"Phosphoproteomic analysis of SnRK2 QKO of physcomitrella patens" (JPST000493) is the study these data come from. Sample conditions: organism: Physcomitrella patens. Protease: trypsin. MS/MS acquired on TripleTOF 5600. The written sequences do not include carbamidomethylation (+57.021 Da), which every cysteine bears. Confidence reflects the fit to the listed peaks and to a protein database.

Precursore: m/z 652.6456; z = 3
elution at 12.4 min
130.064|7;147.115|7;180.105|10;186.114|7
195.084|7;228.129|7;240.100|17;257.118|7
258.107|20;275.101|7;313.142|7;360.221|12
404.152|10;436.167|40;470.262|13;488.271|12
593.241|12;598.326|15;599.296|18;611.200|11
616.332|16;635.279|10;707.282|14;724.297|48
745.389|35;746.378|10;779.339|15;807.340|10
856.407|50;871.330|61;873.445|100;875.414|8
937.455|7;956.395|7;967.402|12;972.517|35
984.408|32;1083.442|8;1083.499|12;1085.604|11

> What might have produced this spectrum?
LM(ox)EYGNM(ox)LVQEQQNVK [almost certain]

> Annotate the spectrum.
147.115 is y1 | 240.100 is internal QE-H2O | 258.107 is internal QE | 360.221 is y3 | 470.262 is internal LVQE | 616.332 is y5 | 707.282 is b6-NH3 | 724.297 is b6 | 745.389 is y6 | 807.340 is b7-CH4SO | 856.407 is y7-NH3 | 871.330 is b7 | 873.445 is y7 | 967.402 is b8-NH3 | 972.517 is y8 | 984.408 is b8 | 1083.499 is b9 | 1085.604 is y9

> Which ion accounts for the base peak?
The signal at m/z 873.445 corresponds to y7, namely the last 7 residues (QEQQNVK), charge 1+.

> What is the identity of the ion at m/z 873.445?
m/z 873.445 = y7; the last 7 residues (QEQQNVK), charge 1+.